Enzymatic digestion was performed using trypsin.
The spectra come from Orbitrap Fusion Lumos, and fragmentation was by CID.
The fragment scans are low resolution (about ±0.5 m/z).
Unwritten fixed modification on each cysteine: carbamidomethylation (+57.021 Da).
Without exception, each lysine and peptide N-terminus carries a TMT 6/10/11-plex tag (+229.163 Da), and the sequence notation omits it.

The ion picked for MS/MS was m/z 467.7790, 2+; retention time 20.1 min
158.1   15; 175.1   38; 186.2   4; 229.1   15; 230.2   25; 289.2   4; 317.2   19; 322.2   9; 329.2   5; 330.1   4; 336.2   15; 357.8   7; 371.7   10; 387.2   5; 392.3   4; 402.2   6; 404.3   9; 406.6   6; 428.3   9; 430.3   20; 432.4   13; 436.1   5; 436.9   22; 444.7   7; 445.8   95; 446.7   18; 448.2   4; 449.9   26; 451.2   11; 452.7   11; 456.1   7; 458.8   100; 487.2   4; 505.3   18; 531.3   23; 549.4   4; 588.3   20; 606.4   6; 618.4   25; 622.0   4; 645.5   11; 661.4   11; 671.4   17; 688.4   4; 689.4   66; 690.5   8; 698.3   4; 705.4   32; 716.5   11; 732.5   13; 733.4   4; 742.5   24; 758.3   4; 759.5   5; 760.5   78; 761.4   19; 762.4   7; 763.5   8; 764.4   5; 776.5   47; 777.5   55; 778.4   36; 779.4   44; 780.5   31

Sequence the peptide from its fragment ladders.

The precursor at m/z 467.7790 with charge 2+ has a neutral mass of 933.543 Da.

Beginning at water plus a proton (19.018), read the y ions from the C-terminus:
y1 175.1: +156.1 = R
y? 404.3: +229.2 = maybe D + N, or Q + T; order not shown
y? 505.3: +101.0 = T
y? 618.4: +113.1 = L/I
Between the last y ion and the whole peptide (MH+): 316.2 = S with the terminal +229.16

Reading from the N-terminal end, the b series starts at a proton (1.007):
b1 317.2: +316.2 = S with the terminal +229.16
b2 430.3: +113.1 = L/I
b3 531.3: +101.0 = T
b4 588.3: +57.0 = G
b5 689.4: +101.1 = T
b6 760.5: +71.1 = A
Remainder from the last b ion to MH+ minus water: 156.0 = R

This spectrum was matched to SLTGTAR, which has a computed mass of 933.545 Da. Telling L from I takes more than these masses.

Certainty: 98%
Annotation:
precursor-H2O^2+ 458.8
b6 760.5
b5 689.4
y1 175.1
y6 618.4
b6-H2O 742.5
b3 531.3
b2 430.3
b4 588.3
b6 13C 761.4
b1 317.2
y5 505.3
b5-H2O 671.4
y1-NH3 158.1
y2-NH3 229.1
a5 661.4
y4 404.3
b5 13C 690.5
a2 402.2
y3-H2O 329.2
y4-NH3 387.2
a1 289.2
y5-H2O 487.2